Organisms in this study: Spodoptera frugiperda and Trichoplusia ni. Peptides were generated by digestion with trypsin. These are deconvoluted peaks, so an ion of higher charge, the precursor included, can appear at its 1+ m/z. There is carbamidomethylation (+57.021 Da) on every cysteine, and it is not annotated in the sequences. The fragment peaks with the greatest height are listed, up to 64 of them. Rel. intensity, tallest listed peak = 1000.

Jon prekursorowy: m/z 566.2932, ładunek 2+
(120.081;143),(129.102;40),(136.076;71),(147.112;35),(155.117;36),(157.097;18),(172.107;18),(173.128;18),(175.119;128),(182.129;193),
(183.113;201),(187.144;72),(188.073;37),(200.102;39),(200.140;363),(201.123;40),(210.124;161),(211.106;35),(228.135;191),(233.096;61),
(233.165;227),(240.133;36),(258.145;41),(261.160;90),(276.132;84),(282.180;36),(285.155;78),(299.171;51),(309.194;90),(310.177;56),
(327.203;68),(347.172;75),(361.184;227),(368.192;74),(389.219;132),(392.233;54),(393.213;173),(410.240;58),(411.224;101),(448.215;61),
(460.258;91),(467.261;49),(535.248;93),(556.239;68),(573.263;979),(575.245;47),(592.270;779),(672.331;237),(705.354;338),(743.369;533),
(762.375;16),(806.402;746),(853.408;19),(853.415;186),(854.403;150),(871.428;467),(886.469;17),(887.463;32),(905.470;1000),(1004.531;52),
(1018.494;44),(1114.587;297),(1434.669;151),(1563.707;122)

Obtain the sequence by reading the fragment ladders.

The neutral mass of the precursor (m/z 566.2932, 2+) is 1130.572 Da.

y series, reading in from the C-terminus, initial value water plus a proton (19.018):
y1 175.119: +156.101 = R
y? 361.184: +186.065 = possibly W, or A + D, or E + G (order not shown)
y? 573.263: +212.079 = possibly D + P (order not shown)
y? 672.331: +99.068 = V
y? 743.369: +71.038 = A
y? 871.428: +128.059 = Q
y? 1018.494: +147.066 = F
Subtracting the last y ion from MH+: 113.09 = L/I

Here is the b series, read from the N-terminus and starting from a proton (1.007):
b2 261.160: +260.153 = possibly F + L/I (order not shown)
b3 389.219: +128.059 = Q
b4 460.258: +71.039 = A

That gives LFQAV<212.079><186.065>R; these steps do not settle the rest. L = Leu or Ile.

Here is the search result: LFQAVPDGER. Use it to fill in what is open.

212.079 Da is PD, whose residues add up to 212.080.
186.065 Da is GE, whose residues add up to 186.064.
The peptide's calculated mass is 1130.572 Da.

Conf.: 0.99
Peak labels: 120.081 Imm-F | 175.119 y1 | 233.165 a2 | 261.160 b2 | 299.171 internal QAV | 347.172 internal FQA | 361.184 y3 | 389.219 b3 | 460.258 b4 | 556.239 y5-NH3 | 573.263 y5 | 672.331 y6 | 743.369 y7 | 853.415 y8-H2O | 854.403 y8-NH3 | 871.428 y8 | 1018.494 y9